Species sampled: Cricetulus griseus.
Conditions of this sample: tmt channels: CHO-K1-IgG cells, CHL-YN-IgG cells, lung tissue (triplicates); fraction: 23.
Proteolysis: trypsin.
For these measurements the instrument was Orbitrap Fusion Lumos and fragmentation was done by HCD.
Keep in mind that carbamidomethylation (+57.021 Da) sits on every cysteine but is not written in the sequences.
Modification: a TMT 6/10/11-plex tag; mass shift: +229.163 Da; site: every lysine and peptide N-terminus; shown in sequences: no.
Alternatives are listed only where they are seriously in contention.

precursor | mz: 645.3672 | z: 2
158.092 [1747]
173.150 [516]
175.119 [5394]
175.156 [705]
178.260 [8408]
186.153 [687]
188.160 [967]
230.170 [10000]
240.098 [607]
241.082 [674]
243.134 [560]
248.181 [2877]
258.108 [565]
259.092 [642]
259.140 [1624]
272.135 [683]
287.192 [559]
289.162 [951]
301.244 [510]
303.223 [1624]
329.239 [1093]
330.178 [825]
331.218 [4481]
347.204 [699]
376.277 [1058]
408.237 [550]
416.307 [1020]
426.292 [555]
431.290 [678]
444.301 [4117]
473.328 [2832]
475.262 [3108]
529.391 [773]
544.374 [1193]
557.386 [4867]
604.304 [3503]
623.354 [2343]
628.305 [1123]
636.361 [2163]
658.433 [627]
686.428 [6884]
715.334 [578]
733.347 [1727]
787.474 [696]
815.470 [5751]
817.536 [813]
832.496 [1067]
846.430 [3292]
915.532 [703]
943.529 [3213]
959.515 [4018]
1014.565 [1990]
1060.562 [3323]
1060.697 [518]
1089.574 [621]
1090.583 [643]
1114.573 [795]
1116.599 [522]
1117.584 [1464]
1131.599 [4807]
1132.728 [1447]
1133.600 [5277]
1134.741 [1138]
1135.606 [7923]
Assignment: TIIEEQATR
Confidence: confident, 99%
Monoisotopic mass: 1288.7190 Da; Backbone bonds with an ion: 8 of 8; Observed mass: 1288.720 Da
Peak identities: y1 +R (175.119); y3 +AT (347.204); y4 +Q (475.262); y5 +E (604.304); y6 +E (733.347); y7 +I (846.430); y8 +I (959.515); b1 +T (331.218); b2 +I (444.301); b3 +I (557.386); b4 +E (686.428); b5 +E (815.470); b6 +Q (943.529); b7 +A (1014.565); y1-NH3 (158.092); y2-NH3 (259.140); y3-NH3 (330.178); y6-H2O (715.334); b2-H2O (426.292); a1 (303.223); a2 (416.307); a3 (529.391); a4 (658.433); a5 (787.474); a6 (915.532); prec-H2O 2+ (636.361); internal-EQ-H2O (240.098); internal-EE-H2O (241.082); internal-IE (243.134); internal-EQ (258.108); internal-EE (259.092); intact tag (230.170)